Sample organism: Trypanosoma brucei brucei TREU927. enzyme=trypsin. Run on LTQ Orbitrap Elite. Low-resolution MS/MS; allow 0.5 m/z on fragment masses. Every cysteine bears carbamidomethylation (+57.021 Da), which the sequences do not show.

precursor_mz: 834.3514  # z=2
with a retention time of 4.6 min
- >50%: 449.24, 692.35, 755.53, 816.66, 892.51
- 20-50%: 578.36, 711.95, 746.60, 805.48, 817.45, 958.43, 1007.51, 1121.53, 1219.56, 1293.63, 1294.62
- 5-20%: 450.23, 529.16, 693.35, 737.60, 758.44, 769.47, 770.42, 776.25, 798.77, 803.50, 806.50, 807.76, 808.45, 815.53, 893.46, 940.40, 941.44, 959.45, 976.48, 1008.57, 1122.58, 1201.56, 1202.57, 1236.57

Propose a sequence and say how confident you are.
GTSEGDNDSINESQSK (0.99)

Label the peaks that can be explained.
692.35 y6; 755.53 y14++; 449.24 y4; 892.51 y8; 1293.63 y12; 1007.51 y9; 1121.53 y10; 805.48 y7; 711.95 y13++; 578.36 y5; 958.43 b10-H2O; 1219.56 b12; 1294.62 y12 isotope; 893.46 y8 isotope; 1122.58 y10 isotope; 693.35 y6 isotope; 1202.57 b12-NH3; 976.48 b10; 1008.57 y9 isotope; 1201.56 b12-H2O; 776.25 b8; 450.23 y4 isotope; 1236.57 y11; 806.50 y7 isotope; 529.16 b6-H2O

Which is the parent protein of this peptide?
RNA-editing substrate-binding complex 6 protein domain-containing protein (Tb11.02.5390, Q384R6), residues 457 to 472.

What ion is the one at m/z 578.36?
At m/z 578.36: y5, corresponding to the last 5 residues (ESQSK), charge 1+.

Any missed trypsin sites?
The peptide contains none.

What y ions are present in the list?
y4, y5, y6, y7, y8, y9, y10, y11, y12, y13 and y14.